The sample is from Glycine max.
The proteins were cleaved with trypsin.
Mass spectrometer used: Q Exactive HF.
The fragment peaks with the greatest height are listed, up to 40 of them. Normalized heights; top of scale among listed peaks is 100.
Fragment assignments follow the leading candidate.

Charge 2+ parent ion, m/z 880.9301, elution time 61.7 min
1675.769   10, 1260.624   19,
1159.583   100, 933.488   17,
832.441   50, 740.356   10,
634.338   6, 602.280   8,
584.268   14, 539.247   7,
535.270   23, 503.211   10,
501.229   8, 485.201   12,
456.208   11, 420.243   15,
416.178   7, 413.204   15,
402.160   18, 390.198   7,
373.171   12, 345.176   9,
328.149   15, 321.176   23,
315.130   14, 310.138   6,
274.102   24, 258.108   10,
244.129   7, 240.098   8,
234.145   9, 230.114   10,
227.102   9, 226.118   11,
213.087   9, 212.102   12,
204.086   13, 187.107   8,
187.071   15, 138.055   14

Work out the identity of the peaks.
234.145 = y2 +SK | 321.176 = y3 +S | 420.243 = y4 +V | 535.270 = y5 +D | 634.338 = y6 +V | 832.441 = y8 +PT | 933.488 = y9 +T | 1159.583 = y11 +PE | 1260.624 = y12 +T | 187.107 = b2 +VS | 244.129 = b3 +G | 373.171 = b4 +E | 501.229 = b5 +Q | 602.280 = b6 +T | 226.118 = b3-18 | 584.268 = b6-18 | 345.176 = a4 | 187.071 = int. GE | 212.102 = int. QT-18 | 227.102 = int. PE | 230.114 = int. QT | 240.098 = int. EQ-18 | 258.108 = int. EQ | 274.102 = int. SGE | 310.138 = int. TPE-18 | 315.130 = int. GEQ | 328.149 = int. TPE | 402.160 = int. SGEQ | 413.204 = int. PTVD | 416.178 = int. GEQT | 456.208 = int. EQTP

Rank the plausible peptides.
VSGEQTPETPTVDVSSK
Assignment confidence: 0.99

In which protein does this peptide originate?
NAD-dependent epimerase/dehydratase domain-containing protein (GLYMA_12G084100, A0A0R0H2Q4), residues 308 to 324.

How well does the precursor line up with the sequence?
Calc. m/z 880.9311, error -1.1 ppm.